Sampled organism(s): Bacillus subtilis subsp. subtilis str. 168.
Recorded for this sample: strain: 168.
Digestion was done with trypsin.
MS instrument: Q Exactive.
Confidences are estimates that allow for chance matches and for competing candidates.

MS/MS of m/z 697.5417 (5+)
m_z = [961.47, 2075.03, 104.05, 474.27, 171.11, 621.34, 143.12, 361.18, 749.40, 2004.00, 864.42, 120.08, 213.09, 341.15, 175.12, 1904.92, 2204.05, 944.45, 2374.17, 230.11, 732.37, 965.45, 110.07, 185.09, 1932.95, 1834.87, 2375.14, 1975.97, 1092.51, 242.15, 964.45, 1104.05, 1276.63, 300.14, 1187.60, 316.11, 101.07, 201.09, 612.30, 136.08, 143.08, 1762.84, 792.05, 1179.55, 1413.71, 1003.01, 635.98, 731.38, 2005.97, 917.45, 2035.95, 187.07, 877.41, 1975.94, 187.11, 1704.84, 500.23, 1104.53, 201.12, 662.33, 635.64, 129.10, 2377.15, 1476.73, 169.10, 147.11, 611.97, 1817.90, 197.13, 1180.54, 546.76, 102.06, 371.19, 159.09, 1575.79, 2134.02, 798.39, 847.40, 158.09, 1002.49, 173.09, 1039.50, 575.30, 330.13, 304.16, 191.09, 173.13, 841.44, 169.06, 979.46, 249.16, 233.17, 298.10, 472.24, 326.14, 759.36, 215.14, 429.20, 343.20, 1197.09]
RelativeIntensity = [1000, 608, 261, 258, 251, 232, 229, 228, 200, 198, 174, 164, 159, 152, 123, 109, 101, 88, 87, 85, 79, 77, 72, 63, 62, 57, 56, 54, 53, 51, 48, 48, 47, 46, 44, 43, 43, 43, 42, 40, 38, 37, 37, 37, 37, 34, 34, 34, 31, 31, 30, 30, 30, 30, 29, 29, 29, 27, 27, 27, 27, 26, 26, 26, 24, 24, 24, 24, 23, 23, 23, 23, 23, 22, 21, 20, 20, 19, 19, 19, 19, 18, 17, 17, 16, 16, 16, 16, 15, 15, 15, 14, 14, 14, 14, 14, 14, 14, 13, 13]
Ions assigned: 175.12 y1 +R | 304.16 y2 +E | 361.18 y3 +G | 474.27 y4 +L | 621.34 y5 +F | 749.40 y6 +Q | 864.42 y7 +D | 961.47 y8 +P | 1179.55 y10 +SM | 171.11 b2 +VA | 242.15 b3 +A | 371.19 b4 +E | 500.23 b5 +E | 979.46 b9 | 546.76 b10^2+ +L | 1413.71 b13 +LAH | 1932.95 b18 | 2004.00 b19 +A | 1002.49 b19^2+ | 2075.03 b20 +A | 158.09 y1-NH3 | 731.38 y6-H2O | 732.37 y6-NH3 | 847.40 y7-NH3 | 944.45 y8-NH3 | 472.24 y8-H2O^2+ | 1187.60 b11-H2O | 2374.17 b23-H2O | 2375.14 b23-NH3 | 143.12 a2 | 343.20 a4 | 143.08 int. AA | 169.10 int. PA | 173.09 int. AE-CO | 185.09 int. PD-CO | 187.07 int. DA | 187.11 int. VS | 201.09 int. AE | 213.09 int. PD | 330.13 int. AEE | 341.15 int. PDQ | 429.20 int. AEEV | 101.07 immonium Q | 102.06 immonium E | 104.05 immonium M | 110.07 immonium H | 120.08 immonium F
Best match: VAAEEVENHLLAHPAVHDAAMVSMPDQFLGER 0.99
PTMs: none | Elemental formula: C151H235N43O48S2 | Theoretical neutral mass: 3482.6711 Da | Error: +0.3 ppm | Share of listed intensity explained: 75% | Organism: Bacillus subtilis | Observed mass: 3482.672 Da | Order not fixed by the main ion series: V1-A2, V6-H9, L11-H13, P14-D18, M21-V22, S23-M24